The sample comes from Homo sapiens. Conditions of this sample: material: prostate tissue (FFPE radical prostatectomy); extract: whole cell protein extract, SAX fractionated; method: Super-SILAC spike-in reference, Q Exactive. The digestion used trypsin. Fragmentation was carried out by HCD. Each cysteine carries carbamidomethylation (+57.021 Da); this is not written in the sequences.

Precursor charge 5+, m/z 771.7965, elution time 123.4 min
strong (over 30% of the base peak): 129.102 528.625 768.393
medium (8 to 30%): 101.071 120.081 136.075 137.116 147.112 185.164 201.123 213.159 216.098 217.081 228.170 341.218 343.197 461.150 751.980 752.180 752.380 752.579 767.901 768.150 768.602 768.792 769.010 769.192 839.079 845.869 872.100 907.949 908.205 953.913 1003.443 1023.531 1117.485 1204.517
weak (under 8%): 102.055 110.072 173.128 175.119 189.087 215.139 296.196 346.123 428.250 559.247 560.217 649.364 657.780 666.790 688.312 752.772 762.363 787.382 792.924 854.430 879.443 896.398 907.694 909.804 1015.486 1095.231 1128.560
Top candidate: VKDTEDVPMILVGNKCDLEDERVVGKEQGQNLAR - fairly confident, 90%
Mods: only the fixed ones; Backbone bonds with an ion: 11 of 33; Source protein: Ras-related protein Rap-1A (RAP1A, P62834); Residues whose order the peaks leave open: T4-D6, P8-M9, G13-D20, E21-A33
Peak assignments:
  101.07 immonium Q
  102.06 immonium E
  175.12 y1
  228.17 b2
  343.20 b3
  346.12 DTE internal
  461.15 DTED internal
  528.63 y14+++
  688.31 b6
  751.98 y33^5
  752.18 y33^5 13C
  752.38 y33^5 13C2
  752.58 y33^5 13C3
  768.39 prec-NH3^5
  787.38 b7
  839.08 y22+++
  872.10 y23+++
  909.80 y24+++
  1015.49 b9
  1023.53 y27+++
  1128.56 b10